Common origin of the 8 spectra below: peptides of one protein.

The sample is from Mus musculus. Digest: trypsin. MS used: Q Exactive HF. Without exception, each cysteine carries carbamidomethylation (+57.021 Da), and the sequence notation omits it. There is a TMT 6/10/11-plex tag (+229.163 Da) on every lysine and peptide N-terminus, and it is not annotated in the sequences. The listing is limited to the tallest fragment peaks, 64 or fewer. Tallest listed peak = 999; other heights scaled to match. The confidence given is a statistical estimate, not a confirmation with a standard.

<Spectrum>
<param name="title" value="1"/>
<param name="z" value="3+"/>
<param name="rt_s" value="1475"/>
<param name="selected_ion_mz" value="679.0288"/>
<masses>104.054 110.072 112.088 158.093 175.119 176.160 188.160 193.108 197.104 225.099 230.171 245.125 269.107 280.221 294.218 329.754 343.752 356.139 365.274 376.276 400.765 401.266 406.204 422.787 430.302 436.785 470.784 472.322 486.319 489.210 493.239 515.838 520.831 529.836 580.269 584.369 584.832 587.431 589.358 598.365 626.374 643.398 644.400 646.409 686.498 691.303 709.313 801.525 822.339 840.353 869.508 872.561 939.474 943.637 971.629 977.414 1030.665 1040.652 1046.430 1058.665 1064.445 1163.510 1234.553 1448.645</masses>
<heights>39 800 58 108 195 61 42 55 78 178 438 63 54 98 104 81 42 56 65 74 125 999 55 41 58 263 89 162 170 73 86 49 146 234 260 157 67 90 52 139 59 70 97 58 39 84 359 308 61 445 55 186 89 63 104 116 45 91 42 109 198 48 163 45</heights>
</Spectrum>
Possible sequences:
1) KVDAVSHMESSGSSR 0.99
Peak labels:
104.054,Imm-M
110.072,Imm-H
112.088,Imm-R-NH3
158.093,y1-NH3
175.119,y1
197.104,SH-CO internal
225.099,SH internal
230.171,tag ion
245.125,y2-NH3
269.107,HM internal
294.218,b1^2
343.752,b2^2
356.139,SHM internal
401.266,b3^2
406.204,y4
436.785,b4^2
486.319,b5^2
489.210,y9^2
493.239,y5
520.831,b6-H2O^2
529.836,b6^2
580.269,y6
587.431,b1
589.358,b7-H2O^2
598.365,b7^2
686.498,b2
691.303,y7-H2O
709.313,y7
801.525,b3
822.339,y8-H2O
840.353,y8
872.561,b4
943.637,a5
971.629,b5
977.414,y9
1030.665,a6
1040.652,b6-H2O
1046.430,y10-H2O
1058.665,b6
1064.445,y10
1163.510,y11
1234.553,y12
1448.645,y14

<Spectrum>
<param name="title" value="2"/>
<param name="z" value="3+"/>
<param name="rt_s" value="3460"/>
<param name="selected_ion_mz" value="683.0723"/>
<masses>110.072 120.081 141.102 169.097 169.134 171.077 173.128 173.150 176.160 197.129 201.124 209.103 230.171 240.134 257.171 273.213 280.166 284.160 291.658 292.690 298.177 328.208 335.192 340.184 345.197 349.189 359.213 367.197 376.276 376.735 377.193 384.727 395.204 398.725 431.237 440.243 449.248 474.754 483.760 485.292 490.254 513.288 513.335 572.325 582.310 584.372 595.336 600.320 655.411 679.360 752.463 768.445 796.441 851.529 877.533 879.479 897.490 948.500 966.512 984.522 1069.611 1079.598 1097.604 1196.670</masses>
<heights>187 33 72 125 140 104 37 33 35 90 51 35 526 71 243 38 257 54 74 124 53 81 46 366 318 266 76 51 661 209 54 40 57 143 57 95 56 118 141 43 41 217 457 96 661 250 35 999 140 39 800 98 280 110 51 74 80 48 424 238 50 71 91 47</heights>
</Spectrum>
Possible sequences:
1) DPASPVTSLVVPAAHK 0.99
Peak labels:
110.072,Imm-H
141.102,PA-CO internal
169.097,PA internal
169.134,PV-CO internal
173.128,VT-CO internal
197.129,PV internal
201.124,VT internal
209.103,AH internal
230.171,tag ion
240.134,PAA internal
257.171,y2^2
280.166,PVT-H2O internal
284.160,SPV internal
292.690,y3^2
298.177,PVT internal
328.208,y4^2
345.197,b1
376.276,y1
376.735,y5^2
377.193,PAAH internal
485.292,a3
513.288,b3
513.335,y2
572.325,a4
582.310,b4-H2O
584.372,y3
600.320,b4
655.411,y4
679.360,b5-H2O
752.463,y5
768.445,a6
796.441,b6
851.529,y6
879.479,b7-H2O
897.490,b7
966.512,b8-H2O
984.522,b8
1069.611,a9
1079.598,b9-H2O
1097.604,b9
1196.670,b10

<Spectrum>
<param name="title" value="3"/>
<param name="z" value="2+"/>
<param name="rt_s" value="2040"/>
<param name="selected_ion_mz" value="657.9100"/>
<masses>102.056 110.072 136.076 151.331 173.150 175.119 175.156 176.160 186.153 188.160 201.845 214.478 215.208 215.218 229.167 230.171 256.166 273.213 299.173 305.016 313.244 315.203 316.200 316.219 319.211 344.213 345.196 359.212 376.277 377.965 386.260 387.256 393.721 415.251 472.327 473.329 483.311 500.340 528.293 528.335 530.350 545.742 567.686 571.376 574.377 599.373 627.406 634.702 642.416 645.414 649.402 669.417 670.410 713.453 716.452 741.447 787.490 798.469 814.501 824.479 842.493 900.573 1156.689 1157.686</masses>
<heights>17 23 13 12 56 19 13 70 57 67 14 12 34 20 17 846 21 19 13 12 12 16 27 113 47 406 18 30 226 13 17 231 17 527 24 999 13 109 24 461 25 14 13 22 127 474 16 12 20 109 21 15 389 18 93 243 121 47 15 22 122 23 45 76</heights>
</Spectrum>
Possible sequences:
1) NALAAATPK 0.90
Peak labels:
230.171,tag ion
256.166,ALA internal
316.219,a1
344.213,b1
376.277,y1
387.256,a2
415.251,b2
473.329,y2
500.340,a3
528.335,b3
571.376,a4
574.377,y3
599.373,b4
627.406,y4-H2O
642.416,a5
645.414,y4
649.402,parent-NH3^2
670.410,b5
713.453,a6
716.452,y5
741.447,b6
787.490,y6
814.501,a7
824.479,b7-H2O
842.493,b7
900.573,y7

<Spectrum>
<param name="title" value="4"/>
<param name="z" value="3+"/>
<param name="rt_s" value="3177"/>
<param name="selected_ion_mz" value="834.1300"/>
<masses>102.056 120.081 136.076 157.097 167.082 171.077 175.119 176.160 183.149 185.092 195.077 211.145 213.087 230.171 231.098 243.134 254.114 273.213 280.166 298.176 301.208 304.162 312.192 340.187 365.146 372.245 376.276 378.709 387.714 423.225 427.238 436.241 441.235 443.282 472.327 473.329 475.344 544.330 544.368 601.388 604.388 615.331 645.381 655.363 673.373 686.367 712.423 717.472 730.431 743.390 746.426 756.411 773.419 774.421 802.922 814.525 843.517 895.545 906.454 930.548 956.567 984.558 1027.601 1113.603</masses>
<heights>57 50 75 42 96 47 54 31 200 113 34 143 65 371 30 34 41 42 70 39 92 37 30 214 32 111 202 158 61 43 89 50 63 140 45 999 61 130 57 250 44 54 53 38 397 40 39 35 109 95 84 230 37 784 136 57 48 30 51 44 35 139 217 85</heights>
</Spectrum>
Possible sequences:
1) AAATETPIETSTAPSLEGAPK 0.99
Peak labels:
102.056,Imm-E
157.097,PS-CO internal
167.082,PS-H2O internal
183.149,PI-CO internal
185.092,PS internal
211.145,PI internal
213.087,TE-H2O internal
230.171,tag ion
231.098,TE internal
243.134,IE internal
273.213,a1
280.166,PSL-H2O internal
298.176,PSL internal
301.208,b1
312.192,TPI internal
340.187,PIE internal
372.245,b2
376.276,y1
441.235,ETPI internal
443.282,b3
473.329,y2
544.330,b4
544.368,y3
601.388,y4
645.381,a5
655.363,b5-H2O
673.373,b5
712.423,y5-H2O
730.431,y5
746.426,a6
756.411,b6-H2O
774.421,b6
843.517,y6
930.548,y7
956.567,a8
984.558,b8
1027.601,y8
1113.603,b9

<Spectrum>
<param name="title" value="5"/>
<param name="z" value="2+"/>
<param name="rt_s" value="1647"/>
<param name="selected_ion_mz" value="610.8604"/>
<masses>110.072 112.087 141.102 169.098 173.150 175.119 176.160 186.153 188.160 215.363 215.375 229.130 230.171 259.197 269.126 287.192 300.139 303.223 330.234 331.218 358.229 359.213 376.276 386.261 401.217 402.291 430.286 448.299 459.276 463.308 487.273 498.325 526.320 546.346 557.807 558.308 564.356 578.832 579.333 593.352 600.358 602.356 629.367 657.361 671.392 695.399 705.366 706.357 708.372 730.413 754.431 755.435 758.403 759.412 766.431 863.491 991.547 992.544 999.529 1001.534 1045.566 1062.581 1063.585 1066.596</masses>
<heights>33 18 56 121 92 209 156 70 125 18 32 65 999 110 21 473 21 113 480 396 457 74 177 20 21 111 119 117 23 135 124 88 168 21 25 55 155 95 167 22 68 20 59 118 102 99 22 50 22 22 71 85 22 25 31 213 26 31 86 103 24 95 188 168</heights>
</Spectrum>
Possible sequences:
1) GAPAMTSK 0.99
Peak labels:
230.171,tag ion
259.197,a1
287.192,b1
300.139,PAM internal
330.234,a2
358.229,b2
376.276,y1
463.308,y2
498.325,a4
526.320,b4
546.346,y3-H2O
564.356,y3
629.367,a5
657.361,b5
695.399,y4
730.413,a6
758.403,b6
766.431,y5
863.491,y6

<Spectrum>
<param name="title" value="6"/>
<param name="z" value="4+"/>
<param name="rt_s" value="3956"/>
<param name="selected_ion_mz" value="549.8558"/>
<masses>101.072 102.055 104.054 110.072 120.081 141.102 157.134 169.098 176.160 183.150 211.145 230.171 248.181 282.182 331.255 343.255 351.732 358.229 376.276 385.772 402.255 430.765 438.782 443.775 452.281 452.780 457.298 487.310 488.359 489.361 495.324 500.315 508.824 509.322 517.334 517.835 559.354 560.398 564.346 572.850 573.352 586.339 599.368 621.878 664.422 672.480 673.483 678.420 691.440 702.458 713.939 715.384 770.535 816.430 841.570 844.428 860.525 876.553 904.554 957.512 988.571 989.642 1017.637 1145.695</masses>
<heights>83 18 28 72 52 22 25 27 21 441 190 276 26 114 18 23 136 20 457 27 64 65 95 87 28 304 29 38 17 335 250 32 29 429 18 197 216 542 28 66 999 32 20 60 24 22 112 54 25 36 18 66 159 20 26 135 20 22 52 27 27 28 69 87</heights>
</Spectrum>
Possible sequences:
1) KDTTLQPLAPIALK 0.99
Peak labels:
101.072,Imm-Q
141.102,AP-CO internal
169.098,AP internal
183.150,PL-CO internal
211.145,PL internal
230.171,tag ion
282.182,PLA internal
351.732,b2^2
376.276,y1
385.772,y5^2
402.255,b3^2
443.775,b4-H2O^2
452.780,b4^2
489.361,y2
500.315,b5-H2O^2
509.322,b5^2
560.398,y3
564.346,b6-H2O^2
573.352,b6^2
621.878,b7^2
673.483,y4
678.420,b8^2
702.458,b2
713.939,b9^2
770.535,y5
841.570,y6
876.553,a4
904.554,b4
989.642,a5
1017.637,b5
1145.695,b6
Probably mixed in: QVEEEIMALK (3+, m/z 549.99): b2 457.298, b3 586.339, y4 691.440, b4 715.384, b5 844.428, b6 957.512

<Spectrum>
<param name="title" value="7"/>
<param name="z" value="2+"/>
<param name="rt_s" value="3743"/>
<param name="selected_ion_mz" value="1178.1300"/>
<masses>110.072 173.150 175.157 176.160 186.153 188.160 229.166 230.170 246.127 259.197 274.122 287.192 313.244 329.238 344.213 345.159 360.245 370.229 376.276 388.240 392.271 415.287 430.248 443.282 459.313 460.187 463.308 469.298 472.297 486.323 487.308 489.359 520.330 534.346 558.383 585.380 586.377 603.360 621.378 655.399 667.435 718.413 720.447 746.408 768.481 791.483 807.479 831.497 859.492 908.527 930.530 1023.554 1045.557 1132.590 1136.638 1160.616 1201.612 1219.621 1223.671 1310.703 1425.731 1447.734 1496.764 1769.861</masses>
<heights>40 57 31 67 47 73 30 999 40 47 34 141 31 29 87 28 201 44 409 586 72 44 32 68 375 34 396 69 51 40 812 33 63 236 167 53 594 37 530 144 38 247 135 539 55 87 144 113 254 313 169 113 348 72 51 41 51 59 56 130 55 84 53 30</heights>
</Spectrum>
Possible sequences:
1) GTVVCLADSSLDTSVSASK 0.99
Peak labels:
230.170,tag ion
246.127,CL-CO internal
259.197,a1
274.122,CL internal
287.192,b1
345.159,CLA internal
360.245,a2
370.229,b2-H2O
376.276,y1
388.240,b2
459.313,a3
460.187,CLAD internal
463.308,y2
469.298,b3-H2O
487.308,b3
534.346,y3
558.383,a4
586.377,b4
621.378,y4
718.413,a5
720.447,y5
746.408,b5
807.479,y6
831.497,a6
859.492,b6
908.527,y7
930.530,b7
1023.554,y8
1045.557,b8
1132.590,b9
1136.638,y9
1201.612,b10-H2O
1219.621,b10
1223.671,y10
1310.703,y11
1425.731,y12
1447.734,b12
1496.764,y13

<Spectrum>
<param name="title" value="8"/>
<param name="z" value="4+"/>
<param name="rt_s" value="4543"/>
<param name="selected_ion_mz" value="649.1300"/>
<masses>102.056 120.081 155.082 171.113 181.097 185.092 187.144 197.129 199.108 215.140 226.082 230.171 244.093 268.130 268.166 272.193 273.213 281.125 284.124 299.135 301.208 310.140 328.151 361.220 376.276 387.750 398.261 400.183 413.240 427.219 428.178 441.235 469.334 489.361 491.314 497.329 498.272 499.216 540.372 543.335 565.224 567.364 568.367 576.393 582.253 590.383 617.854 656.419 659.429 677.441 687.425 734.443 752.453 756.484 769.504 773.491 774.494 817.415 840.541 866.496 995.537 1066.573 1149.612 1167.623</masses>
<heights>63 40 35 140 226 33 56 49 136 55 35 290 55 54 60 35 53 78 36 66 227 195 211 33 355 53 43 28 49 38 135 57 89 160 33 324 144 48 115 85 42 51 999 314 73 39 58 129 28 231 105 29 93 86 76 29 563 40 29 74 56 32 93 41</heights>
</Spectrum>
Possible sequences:
1) APVAPSNEATIVPTEIPTSLK 0.99
Peak labels:
102.056,Imm-E
171.113,VA internal
181.097,PT-H2O internal
185.092,PS internal
187.144,TI-CO internal
197.129,PV internal
199.108,PT internal
215.140,TI internal
226.082,NE-H2O internal
230.171,tag ion
244.093,NE internal
268.166,PVA internal
273.213,a1
281.125,PSN-H2O internal
299.135,PSN internal
301.208,b1
310.140,PTE-H2O internal
328.151,PTE internal
376.276,y1
387.750,y5^2
398.261,b2
427.219,VPTE internal
428.178,PSNE internal
441.235,PTEI internal
469.334,a3
489.361,y2
497.329,b3
499.216,PSNEA internal
540.372,a4
568.367,b4
576.393,y3
659.429,y4-H2O
677.441,y4
734.443,b6-H2O
752.453,b6
756.484,y5-H2O
774.494,y5
866.496,b7
995.537,b8
1066.573,b9
1149.612,b10-H2O
1167.623,b10

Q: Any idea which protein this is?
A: Nascent polypeptide-associated complex subunit alpha, muscle-specific form (Naca, P70670).